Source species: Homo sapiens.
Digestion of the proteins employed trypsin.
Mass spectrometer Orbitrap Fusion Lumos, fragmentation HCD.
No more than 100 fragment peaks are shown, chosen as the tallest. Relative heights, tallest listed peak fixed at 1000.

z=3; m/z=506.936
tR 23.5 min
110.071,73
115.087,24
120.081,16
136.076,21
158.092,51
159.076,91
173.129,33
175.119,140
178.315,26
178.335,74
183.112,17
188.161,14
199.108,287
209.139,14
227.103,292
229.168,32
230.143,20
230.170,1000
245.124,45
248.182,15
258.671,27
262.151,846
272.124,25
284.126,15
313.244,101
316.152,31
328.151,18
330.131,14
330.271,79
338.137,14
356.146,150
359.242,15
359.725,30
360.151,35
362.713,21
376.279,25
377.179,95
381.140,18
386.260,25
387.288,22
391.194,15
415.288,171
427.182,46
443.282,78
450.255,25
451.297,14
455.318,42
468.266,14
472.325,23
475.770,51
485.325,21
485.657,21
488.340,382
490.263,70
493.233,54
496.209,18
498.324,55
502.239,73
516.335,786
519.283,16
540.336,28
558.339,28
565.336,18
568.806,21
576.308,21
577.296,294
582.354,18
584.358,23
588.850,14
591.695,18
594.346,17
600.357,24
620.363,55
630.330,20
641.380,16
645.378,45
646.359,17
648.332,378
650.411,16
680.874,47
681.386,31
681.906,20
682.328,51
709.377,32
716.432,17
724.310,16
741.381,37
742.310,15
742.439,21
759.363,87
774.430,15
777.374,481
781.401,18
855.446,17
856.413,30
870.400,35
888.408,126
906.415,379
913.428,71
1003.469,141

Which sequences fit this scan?
TGK(tmt)PEEASLDSR (99%)

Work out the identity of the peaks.
* 175.119 = y1
* 262.151 = y2
* 377.179 = y3
* 490.263 = y4
* 577.296 = y5
* 648.332 = y6
* 777.374 = y7
* 906.415 = y8
* 1003.469 = y9
* 502.239 = y9++
* 680.874 = y10++
* 709.377 = y11++
* 159.076 = b2
* 516.335 = b3
* 258.671 = b3++
* 158.092 = y1-NH3
* 245.124 = y2-NH3
* 360.151 = y3-NH3
* 759.363 = y7-H2O
* 888.408 = y8-H2O
* 493.233 = y9-H2O++
* 498.324 = b3-H2O
* 362.713 = b5-H2O++
* 488.340 = a3
* 199.108 = internal-PE-CO
* 227.103 = internal-PE
* 316.152 = internal-SLD
* 330.131 = internal-EEA
* 338.137 = internal-PEE-H2O
* 356.146 = internal-PEE
* 415.288 = internal-GK(tmt)
* 427.182 = internal-PEEA
* 455.318 = internal-K(tmt)P
* 584.358 = internal-K(tmt)PE
* 641.380 = internal-GK(tmt)PE
* 230.170 = whole tag

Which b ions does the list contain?
b2 and b3.

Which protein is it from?
Replication termination factor 2 (RTF2, Q9BY42), residues 225 to 236.

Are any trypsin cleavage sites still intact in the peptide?
No missed sites.

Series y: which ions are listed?
y1, y2, y3, y4, y5, y6, y7, y8, y9, y10 and y11.